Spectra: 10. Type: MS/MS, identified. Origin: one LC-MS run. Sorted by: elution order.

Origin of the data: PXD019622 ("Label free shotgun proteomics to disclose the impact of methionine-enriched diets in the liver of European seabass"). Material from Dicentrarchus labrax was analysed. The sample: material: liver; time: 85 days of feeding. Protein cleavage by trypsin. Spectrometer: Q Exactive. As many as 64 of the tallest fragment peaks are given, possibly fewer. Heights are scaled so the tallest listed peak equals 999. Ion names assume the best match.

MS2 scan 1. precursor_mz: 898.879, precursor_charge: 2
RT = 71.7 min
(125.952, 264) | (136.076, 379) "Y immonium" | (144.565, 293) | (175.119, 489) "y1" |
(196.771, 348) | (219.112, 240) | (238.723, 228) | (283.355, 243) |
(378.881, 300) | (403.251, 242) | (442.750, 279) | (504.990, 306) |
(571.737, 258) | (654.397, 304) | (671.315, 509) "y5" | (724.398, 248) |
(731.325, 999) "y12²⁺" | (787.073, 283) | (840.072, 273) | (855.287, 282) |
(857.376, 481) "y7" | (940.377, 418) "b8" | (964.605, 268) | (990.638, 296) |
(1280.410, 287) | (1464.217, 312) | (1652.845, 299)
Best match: YGDFRADDADEFGYR (strong)
Mods: none
Calculated monoisotopic mass: 1795.7438 Da
Intensity explained: 36%
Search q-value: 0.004
Species: Dicentrarchus labrax

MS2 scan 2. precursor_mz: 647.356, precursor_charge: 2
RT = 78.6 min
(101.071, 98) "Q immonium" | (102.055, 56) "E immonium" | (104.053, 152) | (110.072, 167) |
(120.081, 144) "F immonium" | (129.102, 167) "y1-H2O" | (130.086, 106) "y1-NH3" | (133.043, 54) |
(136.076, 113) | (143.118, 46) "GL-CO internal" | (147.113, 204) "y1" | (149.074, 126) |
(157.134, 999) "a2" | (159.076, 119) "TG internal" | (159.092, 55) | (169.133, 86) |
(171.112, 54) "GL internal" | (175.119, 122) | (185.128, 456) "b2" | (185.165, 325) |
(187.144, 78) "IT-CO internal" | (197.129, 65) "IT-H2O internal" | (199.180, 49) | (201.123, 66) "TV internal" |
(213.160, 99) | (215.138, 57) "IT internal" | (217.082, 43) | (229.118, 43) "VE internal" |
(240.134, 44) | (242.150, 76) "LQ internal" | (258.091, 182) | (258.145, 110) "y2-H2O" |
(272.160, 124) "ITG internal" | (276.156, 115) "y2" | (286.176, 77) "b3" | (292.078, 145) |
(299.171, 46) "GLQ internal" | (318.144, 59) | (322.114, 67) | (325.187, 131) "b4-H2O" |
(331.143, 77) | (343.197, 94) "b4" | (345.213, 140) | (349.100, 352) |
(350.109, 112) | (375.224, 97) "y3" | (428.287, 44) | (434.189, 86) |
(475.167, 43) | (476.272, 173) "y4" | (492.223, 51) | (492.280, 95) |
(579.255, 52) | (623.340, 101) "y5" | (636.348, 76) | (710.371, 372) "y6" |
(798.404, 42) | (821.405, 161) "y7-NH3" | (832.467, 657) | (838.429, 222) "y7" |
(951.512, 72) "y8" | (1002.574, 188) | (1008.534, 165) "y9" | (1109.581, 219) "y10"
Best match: AITGLQSFTVEK (very strong)
Mods: none
Calculated monoisotopic mass: 1292.6976 Da
Intensity explained: 57%
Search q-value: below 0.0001
Species: Dicentrarchus labrax

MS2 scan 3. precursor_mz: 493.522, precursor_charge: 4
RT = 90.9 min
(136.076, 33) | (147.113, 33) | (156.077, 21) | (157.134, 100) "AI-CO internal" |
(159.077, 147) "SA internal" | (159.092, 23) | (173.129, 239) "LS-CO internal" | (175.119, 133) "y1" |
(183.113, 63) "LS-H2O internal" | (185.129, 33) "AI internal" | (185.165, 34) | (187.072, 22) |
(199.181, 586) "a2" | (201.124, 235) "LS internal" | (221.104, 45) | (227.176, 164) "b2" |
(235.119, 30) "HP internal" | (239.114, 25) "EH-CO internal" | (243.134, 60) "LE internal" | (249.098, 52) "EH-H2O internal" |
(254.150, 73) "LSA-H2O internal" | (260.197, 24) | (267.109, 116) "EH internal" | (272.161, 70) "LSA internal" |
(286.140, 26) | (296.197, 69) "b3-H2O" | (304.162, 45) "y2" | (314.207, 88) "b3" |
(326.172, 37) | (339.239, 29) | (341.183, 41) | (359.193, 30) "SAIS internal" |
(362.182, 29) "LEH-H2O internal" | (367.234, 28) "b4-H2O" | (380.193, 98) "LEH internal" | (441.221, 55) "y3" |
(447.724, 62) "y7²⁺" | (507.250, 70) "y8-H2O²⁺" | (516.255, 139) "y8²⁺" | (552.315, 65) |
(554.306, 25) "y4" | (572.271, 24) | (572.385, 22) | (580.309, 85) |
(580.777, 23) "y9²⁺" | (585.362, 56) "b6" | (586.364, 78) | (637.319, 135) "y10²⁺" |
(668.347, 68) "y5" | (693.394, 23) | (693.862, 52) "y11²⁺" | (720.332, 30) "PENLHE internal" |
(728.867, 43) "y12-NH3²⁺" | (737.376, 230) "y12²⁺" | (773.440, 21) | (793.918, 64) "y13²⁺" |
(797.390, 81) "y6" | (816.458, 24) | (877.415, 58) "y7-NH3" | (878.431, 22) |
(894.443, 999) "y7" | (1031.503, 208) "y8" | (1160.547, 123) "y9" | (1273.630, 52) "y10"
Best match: LLSAISILEHPENLHER (very strong)
Mods: none
Calculated monoisotopic mass: 1970.0585 Da
Intensity explained: 87%
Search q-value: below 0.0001

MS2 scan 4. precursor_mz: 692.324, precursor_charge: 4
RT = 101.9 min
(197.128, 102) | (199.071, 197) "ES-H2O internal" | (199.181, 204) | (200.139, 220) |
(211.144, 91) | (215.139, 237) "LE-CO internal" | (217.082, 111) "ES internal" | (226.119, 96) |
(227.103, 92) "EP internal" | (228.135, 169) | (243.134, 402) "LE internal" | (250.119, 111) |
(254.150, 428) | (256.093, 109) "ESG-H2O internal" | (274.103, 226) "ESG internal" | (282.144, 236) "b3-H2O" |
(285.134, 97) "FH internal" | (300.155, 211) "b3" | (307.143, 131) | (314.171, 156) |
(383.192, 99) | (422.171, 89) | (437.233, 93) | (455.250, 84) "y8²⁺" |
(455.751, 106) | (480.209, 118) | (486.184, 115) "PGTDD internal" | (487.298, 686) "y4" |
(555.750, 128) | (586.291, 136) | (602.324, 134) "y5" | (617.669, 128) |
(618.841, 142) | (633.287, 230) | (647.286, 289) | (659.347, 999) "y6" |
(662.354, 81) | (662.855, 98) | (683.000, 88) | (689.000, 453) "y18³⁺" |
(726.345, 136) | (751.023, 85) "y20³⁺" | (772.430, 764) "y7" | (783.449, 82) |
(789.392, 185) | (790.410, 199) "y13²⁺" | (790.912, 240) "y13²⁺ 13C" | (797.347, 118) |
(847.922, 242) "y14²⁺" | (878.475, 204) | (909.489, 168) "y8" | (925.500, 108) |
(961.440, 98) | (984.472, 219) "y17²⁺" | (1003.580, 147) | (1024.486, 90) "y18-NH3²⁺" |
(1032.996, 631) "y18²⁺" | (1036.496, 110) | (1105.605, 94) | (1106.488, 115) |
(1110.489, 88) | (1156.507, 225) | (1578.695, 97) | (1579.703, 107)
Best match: EGLESGEPGTDDGRFYFHLGDALQR (strong)
Mods: none
Calculated monoisotopic mass: 2765.2681 Da
Intensity explained: 56%
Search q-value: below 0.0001
Species: Dicentrarchus labrax

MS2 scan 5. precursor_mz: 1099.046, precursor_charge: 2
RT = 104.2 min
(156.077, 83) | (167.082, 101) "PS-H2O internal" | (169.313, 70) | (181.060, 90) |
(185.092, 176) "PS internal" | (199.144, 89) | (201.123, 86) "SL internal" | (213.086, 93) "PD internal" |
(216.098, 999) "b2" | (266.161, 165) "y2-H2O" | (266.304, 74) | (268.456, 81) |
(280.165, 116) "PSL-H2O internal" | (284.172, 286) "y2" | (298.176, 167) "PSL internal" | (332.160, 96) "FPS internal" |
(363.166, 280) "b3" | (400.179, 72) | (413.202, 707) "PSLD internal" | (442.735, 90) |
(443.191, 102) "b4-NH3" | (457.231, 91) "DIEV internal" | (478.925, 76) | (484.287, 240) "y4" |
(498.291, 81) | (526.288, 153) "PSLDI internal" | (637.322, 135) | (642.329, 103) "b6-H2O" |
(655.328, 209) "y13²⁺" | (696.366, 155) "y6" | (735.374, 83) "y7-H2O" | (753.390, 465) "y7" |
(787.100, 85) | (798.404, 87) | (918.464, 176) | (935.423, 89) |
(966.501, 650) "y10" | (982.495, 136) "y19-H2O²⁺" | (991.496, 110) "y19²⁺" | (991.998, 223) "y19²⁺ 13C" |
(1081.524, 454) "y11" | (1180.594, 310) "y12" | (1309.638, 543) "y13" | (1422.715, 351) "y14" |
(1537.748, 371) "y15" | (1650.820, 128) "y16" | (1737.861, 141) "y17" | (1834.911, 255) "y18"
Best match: SQFPSLDIEVDGGVGPDSIHK (very strong)
Mods: none
Calculated monoisotopic mass: 2196.0699 Da
Intensity explained: 86%
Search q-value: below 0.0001
Species: Dicentrarchus labrax

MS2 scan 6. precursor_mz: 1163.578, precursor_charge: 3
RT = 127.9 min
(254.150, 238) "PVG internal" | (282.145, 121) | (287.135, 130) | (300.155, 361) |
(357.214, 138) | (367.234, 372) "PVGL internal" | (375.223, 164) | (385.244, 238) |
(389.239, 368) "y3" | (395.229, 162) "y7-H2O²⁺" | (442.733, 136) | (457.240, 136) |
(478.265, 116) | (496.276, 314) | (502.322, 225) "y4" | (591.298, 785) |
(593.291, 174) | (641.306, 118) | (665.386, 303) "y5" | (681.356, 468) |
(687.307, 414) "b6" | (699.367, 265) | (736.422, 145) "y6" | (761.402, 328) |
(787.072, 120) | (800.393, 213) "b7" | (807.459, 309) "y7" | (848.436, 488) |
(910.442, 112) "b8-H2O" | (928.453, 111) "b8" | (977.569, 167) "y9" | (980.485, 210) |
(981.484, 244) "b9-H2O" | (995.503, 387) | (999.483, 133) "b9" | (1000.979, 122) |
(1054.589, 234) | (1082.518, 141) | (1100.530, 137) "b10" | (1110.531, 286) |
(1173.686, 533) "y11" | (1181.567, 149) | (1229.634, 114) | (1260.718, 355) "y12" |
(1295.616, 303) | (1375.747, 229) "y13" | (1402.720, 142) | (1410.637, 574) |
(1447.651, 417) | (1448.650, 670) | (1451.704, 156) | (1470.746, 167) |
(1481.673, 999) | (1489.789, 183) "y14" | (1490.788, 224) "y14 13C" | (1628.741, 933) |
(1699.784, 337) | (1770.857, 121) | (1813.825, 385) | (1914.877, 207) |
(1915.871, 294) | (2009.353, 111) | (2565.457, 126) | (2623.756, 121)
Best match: ESGYLHIQATKPDTAGC(+57.02)GLNDSPVGLAAYILEK (strong)
Mods: carbamidomethylation on C17
Calculated monoisotopic mass: 3487.7293 Da
Intensity explained: 30%
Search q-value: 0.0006
Species: Dicentrarchus labrax

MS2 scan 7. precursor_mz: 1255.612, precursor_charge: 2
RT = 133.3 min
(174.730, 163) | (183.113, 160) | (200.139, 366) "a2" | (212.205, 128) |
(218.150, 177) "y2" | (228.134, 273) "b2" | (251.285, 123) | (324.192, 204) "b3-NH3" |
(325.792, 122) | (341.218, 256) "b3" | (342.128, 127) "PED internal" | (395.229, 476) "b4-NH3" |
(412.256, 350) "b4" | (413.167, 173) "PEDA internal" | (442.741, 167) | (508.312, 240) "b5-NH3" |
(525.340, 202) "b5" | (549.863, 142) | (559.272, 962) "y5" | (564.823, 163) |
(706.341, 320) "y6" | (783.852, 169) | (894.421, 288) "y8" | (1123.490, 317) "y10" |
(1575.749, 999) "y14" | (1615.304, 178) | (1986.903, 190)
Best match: QVLALC(+57.02)SYPELLNDSTFPEDAK (strong)
Mods: carbamidomethylation on C6
Calculated monoisotopic mass: 2509.2047 Da
Intensity explained: 77%
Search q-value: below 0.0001

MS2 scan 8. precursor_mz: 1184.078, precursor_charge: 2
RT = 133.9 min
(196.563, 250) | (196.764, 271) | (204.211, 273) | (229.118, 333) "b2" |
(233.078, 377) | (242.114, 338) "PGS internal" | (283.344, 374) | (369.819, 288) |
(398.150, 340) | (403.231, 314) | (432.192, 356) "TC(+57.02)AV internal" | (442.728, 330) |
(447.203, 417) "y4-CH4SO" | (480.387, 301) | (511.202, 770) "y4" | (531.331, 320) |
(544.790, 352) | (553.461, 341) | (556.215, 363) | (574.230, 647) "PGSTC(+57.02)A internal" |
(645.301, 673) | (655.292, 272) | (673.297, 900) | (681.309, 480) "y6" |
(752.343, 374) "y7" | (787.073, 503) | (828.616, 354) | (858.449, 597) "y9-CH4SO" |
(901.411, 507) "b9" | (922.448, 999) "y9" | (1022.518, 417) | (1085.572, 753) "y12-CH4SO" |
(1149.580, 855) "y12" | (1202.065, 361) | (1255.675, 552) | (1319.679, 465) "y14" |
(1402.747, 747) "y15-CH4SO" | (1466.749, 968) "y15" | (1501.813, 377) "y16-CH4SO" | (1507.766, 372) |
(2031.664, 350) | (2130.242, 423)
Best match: VEPGSTC(+57.02)AVFGLGAVGLAAVM(+15.99)GC(+57.02)K (strong)
Mods: carbamidomethylation on C7, oxidation on M21 and carbamidomethylation on C23
Calculated monoisotopic mass: 2366.1433 Da
Intensity explained: 51%
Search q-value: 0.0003

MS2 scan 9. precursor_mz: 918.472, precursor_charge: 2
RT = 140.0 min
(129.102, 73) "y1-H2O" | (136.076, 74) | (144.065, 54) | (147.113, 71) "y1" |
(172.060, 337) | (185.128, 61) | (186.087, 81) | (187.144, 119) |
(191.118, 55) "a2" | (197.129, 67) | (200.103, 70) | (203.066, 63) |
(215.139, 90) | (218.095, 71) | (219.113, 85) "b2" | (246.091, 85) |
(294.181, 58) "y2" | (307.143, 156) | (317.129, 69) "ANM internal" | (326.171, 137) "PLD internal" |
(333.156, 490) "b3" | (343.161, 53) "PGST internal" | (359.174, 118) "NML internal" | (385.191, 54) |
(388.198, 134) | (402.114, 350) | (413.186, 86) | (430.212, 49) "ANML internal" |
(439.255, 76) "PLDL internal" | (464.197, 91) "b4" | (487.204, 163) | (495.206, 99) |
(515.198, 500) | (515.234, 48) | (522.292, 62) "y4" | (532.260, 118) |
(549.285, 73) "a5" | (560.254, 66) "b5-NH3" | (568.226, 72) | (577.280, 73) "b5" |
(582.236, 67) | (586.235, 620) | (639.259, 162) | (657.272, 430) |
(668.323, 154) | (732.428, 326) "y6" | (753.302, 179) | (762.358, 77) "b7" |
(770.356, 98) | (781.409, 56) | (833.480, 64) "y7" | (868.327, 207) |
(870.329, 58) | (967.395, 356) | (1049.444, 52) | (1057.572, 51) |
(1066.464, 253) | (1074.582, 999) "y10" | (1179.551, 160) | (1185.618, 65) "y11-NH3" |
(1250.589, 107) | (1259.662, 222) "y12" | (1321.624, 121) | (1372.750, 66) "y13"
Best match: FANMLGQPGSTPLDLFK (very strong)
Mods: none
Calculated monoisotopic mass: 1834.9288 Da
Intensity explained: 37%
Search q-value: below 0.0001
Species: Dicentrarchus labrax

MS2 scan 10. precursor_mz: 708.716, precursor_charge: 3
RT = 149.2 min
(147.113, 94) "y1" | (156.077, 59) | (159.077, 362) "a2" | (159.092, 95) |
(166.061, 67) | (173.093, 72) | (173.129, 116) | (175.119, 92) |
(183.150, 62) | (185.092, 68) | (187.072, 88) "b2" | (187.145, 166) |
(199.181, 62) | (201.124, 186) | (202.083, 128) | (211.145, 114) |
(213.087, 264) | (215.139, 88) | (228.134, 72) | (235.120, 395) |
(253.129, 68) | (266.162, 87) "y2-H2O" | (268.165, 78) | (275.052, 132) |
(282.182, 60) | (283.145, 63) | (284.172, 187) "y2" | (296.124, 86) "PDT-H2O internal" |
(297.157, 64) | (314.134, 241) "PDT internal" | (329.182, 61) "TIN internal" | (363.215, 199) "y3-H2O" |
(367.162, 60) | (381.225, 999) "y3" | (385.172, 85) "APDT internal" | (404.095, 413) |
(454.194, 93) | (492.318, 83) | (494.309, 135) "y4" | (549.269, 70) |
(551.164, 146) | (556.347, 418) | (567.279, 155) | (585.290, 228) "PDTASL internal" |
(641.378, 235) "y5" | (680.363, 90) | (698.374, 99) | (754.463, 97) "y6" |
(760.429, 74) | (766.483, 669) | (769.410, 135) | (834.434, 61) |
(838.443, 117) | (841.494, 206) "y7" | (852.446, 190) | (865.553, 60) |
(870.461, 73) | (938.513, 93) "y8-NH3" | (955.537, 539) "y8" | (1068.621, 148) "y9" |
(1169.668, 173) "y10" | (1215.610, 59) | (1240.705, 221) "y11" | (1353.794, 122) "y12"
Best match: DAPDTASLLATINSLFLPHK (very strong)
Mods: none
Calculated monoisotopic mass: 2123.1263 Da
Intensity explained: 45%
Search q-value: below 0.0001
Species: Dicentrarchus labrax